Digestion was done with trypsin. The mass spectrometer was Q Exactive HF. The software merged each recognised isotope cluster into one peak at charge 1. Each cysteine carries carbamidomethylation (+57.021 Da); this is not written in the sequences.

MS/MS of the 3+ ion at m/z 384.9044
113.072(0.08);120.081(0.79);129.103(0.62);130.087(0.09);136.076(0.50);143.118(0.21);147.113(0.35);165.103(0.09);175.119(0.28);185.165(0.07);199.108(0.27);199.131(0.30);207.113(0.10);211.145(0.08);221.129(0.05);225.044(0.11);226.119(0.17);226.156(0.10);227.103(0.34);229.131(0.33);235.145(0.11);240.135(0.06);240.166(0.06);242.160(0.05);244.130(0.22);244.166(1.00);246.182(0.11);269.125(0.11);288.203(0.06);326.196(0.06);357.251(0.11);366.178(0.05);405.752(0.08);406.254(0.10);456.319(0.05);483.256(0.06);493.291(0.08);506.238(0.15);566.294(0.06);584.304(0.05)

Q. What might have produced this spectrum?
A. KEPQTLVIPK
Probability: 99%

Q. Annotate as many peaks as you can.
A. 129.10 -> y1-H2O; 130.09 -> y1-NH3; 147.11 -> y1; 226.16 -> y2-H2O; 240.14 -> b2-H2O; 244.17 -> y2; 357.25 -> y3; 456.32 -> y4; 483.26 -> b4; 566.29 -> b5-H2O; 584.30 -> b5

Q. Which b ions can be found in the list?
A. b4 and b5.

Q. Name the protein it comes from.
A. PRKR-interacting protein 1 (Prkrip1, Q9CWV6), residues 16 to 25.

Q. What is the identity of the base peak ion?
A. The peak at m/z 244.166 is assigned to y2, which represents the last 2 residues (PK), charge 1+.

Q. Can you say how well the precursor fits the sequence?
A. The calculated m/z comes out at 384.9044, for an error of 0.0 ppm.